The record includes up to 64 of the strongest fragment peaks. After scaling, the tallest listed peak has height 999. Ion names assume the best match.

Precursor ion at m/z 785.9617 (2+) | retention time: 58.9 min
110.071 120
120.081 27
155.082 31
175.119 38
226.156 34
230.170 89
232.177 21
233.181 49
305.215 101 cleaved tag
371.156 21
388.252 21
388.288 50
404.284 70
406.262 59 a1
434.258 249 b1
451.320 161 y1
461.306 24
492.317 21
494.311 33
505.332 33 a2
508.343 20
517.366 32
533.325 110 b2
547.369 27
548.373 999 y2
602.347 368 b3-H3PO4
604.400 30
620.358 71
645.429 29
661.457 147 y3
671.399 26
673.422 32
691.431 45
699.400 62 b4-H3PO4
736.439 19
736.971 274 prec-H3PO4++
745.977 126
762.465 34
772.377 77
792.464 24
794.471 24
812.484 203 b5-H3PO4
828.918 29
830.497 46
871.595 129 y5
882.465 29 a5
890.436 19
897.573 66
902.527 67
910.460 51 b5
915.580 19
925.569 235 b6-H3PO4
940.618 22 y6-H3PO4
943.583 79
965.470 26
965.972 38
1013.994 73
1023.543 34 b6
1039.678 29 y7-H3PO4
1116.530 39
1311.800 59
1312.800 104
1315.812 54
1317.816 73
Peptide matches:
* (+304.21)-EVS(+79.97)PLLPK(+304.21) (prob. 99%)
PTMs: a TMTpro tag on the N-terminus, phosphorylation on S3 and a TMTpro tag on K8; Formula: C57[13C]14H122N11[15N]4O21P; Calculated monoisotopic mass: 1569.9028 Da; Backbone bonds with an ion: 6 of 7; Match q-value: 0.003

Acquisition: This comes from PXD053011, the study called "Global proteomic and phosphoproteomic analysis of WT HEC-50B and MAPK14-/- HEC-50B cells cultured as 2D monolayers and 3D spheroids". In terms of species, the sample is from Homo sapiens. Recorded for this sample: strain: HEC-50B; material: cells; time: 12 days culture; extract: phosphopeptides (Fe-NTA enrichment); mixed conditions: wild type and MAPK14 knockout, 2D monolayer and 3D spheroid; fraction: 3. Proteins were digested with trypsin. Measured on Orbitrap Exploris 480 (HCD).